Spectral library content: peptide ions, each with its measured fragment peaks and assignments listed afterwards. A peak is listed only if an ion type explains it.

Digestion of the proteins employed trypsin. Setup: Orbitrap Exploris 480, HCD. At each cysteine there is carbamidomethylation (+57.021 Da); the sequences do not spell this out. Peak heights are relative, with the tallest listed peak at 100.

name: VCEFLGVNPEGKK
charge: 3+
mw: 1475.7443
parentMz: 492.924
mz: [102.055,120.081,129.102,130.086,147.113,260.107,279.665,437.149,558.325,672.367,689.350,706.320,828.451,941.545]
rel_int: [44,20,100,21,38,20,31,24,76,37,29,28,52,20]
ann: ["imm E","imm F","y1-H2O","y1-NH3","y1","b2","y5^2","int(CEF)","y5","y6","y12^2","b6","y8","y9"]
Reliability: very strong, 99%